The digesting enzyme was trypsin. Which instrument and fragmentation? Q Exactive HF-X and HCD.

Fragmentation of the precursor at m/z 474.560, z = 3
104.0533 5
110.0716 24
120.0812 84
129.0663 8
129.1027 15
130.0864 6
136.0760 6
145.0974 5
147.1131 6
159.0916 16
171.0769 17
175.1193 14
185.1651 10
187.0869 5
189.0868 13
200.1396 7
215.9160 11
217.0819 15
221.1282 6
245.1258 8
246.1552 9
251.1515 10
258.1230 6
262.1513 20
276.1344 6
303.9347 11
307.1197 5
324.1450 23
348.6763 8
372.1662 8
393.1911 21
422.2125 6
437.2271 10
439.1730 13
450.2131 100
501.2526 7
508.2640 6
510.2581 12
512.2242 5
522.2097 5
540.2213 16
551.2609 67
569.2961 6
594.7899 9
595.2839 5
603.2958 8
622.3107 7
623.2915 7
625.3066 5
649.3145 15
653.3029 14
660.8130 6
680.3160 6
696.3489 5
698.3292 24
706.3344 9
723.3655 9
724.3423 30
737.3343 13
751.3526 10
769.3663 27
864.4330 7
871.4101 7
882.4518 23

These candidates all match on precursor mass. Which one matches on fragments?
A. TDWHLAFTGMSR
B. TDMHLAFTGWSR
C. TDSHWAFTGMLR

A

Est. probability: 99%
Annotated peaks: 450.2131: y4+; 120.0812: immonium F; 551.2609: y5+; 724.3423: b6+; 769.3663: y7+; 698.3292: y6+; 110.0716: immonium H; 882.4518: y8+; 324.1450: int WH; 393.1911: y3+; 262.1513: y2+; 159.0916: immonium W; 540.2213: b4+; 217.0819: b2+; 653.3029: b5+; 175.1193: y1+; 189.0868: a2+; 439.1730: int DWH; 510.2581: y9++; 251.1515: int HL; 751.3526: y7-H2O+; 437.2271: int WHL; 594.7899: y10-NH3++; 706.3344: b6-H2O+; 245.1258: y2-NH3+; 603.2958: y10++; 501.2526: y9-H2O++; 871.4101: b7+; 864.4330: y8-H2O+; 276.1344: y5++; 680.3160: y6-H2O+; 508.2640: int WHLA; 660.8130: y11++; 625.3066: a5+; 512.2242: a4+; 104.0533: immonium M; 522.2097: b4-H2O+; 696.3489: a6+